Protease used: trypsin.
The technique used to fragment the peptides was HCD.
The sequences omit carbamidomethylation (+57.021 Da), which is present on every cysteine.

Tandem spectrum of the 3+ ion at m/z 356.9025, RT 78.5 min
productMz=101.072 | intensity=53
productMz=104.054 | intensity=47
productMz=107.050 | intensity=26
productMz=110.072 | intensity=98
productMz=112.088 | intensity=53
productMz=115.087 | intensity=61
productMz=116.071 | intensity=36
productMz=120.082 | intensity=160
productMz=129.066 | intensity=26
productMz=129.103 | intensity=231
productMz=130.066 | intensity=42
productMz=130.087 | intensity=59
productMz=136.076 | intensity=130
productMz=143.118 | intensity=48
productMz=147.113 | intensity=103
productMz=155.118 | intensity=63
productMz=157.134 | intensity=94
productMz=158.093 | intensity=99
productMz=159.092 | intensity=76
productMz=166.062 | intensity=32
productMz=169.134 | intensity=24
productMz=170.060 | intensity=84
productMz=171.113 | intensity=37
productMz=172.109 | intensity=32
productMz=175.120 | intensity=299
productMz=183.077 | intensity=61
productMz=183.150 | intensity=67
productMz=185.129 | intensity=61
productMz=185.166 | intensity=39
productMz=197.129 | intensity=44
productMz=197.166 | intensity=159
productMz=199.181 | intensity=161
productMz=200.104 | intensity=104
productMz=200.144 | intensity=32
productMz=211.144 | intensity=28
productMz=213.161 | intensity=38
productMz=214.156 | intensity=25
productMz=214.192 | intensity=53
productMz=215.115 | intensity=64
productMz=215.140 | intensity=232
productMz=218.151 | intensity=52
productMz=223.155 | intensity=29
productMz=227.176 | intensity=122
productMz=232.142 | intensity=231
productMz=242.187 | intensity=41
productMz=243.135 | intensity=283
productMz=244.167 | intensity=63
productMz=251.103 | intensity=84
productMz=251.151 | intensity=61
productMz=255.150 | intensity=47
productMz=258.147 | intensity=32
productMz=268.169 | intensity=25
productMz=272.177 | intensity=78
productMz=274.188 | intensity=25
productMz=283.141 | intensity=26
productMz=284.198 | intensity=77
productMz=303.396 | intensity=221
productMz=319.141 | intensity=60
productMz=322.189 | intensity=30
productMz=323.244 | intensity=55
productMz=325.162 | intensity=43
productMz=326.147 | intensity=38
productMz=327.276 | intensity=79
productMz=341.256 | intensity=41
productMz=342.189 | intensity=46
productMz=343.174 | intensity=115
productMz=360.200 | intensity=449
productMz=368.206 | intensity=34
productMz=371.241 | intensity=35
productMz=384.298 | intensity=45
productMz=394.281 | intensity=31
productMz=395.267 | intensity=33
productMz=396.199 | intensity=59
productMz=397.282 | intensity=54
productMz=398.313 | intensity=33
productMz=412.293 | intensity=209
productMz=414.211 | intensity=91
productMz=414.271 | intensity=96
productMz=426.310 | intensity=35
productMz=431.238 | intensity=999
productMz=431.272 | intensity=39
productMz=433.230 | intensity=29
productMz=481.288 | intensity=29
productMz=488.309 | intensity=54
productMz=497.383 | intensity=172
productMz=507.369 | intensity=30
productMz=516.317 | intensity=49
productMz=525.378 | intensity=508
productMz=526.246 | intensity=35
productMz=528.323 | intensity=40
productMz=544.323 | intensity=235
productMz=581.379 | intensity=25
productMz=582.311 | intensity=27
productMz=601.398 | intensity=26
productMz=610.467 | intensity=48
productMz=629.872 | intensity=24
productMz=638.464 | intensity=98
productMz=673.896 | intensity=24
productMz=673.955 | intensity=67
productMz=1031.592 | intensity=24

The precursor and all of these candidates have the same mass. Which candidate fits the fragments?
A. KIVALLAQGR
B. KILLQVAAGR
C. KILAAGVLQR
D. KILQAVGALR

The peptide is KIVALLAQGR (A). Matched fragment ions of the b and y series: 10 for A, 3 for B, 3 for C and 2 for D.

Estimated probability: 0.99
Peak annotations: immonium Q at 101.072, immonium R-NH3 at 112.088, internal-VA-CO at 143.118, internal-AL-CO at 157.134, y1-NH3 at 158.093, internal-VA at 171.113, internal-AQ-CO at 172.109, y1 at 175.120, internal-AL at 185.129, internal-IV-CO at 185.166, internal-LL-CO at 199.181, internal-AQ at 200.104, internal-IV at 213.161, a2 at 214.192, y2-NH3 at 215.115, internal-LL at 227.176, y2 at 232.142, b2 at 242.187, internal-IVA at 284.198, b3-H2O at 323.244, b3 at 341.256, y3-H2O at 342.189, y3-NH3 at 343.174, y3 at 360.200, a4 at 384.298, b4-H2O at 394.281, b4-NH3 at 395.267, internal-IVAL at 397.282, b4 at 412.293, y4-NH3 at 414.211, y4 at 431.238, a5 at 497.383, b5-H2O at 507.369, b5 at 525.378, y5 at 544.323, a6 at 610.467, b6 at 638.464